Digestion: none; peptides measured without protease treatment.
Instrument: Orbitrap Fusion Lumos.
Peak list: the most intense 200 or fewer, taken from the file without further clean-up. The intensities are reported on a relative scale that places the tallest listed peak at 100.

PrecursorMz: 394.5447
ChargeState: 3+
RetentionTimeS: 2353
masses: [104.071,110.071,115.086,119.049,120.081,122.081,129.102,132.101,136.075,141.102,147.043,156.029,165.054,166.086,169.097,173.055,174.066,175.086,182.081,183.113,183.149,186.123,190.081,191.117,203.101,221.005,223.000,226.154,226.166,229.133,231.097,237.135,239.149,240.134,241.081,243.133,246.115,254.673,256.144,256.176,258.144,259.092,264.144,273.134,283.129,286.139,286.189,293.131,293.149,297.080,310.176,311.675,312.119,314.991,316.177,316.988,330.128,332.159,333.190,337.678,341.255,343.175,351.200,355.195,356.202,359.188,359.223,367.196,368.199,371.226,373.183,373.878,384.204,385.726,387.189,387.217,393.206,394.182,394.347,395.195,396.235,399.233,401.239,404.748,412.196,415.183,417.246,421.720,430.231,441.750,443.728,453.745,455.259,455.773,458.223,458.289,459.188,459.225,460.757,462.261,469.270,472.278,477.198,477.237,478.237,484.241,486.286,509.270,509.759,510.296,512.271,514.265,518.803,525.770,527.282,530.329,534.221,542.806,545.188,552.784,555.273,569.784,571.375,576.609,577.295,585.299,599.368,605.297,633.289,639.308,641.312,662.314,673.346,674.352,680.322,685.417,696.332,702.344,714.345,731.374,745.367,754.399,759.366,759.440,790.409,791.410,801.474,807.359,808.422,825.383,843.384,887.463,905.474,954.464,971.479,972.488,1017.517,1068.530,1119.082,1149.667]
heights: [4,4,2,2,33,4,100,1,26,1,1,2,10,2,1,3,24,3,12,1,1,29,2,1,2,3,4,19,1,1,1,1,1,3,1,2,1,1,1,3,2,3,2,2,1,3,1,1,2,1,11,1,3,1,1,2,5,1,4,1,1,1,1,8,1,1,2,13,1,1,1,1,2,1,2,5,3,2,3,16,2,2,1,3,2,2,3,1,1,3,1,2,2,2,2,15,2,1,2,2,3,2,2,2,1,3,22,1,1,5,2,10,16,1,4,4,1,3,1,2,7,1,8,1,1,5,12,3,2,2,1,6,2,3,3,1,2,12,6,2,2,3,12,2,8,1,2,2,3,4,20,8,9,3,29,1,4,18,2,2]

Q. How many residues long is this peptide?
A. Number of residues: 10.

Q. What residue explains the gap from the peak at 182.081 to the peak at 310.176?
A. For a gap of 128.095, the match is lysine (K), with residue mass 128.095.

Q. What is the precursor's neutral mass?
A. The value is 1180.612 Da, the product of (m/z − 1.00728) and 3.

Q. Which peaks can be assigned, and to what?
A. y1 +Y 182.081, y2 +K 310.176, y3 +G 367.196, y4 +F 514.265, y5 +A 585.299, y6 +E 714.345, y7 +E 843.384, y8 +K 971.479, y9 +P 1068.530, y2-NH3 293.149, y6-H2O 696.332, y7-H2O 825.383, y8-H2O^2 477.237, y9-H2O^2 525.770, a2 183.149, int(EEA-H2O) 312.119, int(EEA) 330.128, int(FGK) 333.190, int(PKE) 355.195, int(KEE) 387.189, int(KEEA) 458.223, int(EEAF) 477.198, int(PKEE) 484.241, int(PKEEA) 555.273, int(PKEEAF) 702.344, imm F 120.081, imm Y 136.075, int(PKE)+i 356.202, y3+i 368.199, int(KEEA)+i 459.225, y8+i 972.488

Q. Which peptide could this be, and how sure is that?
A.
* IPKEEAFGKY (confidence 0.99)

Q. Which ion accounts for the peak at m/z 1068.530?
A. m/z 1068.530 represents y9, namely the last 9 residues (PKEEAFGKY), charge 1+.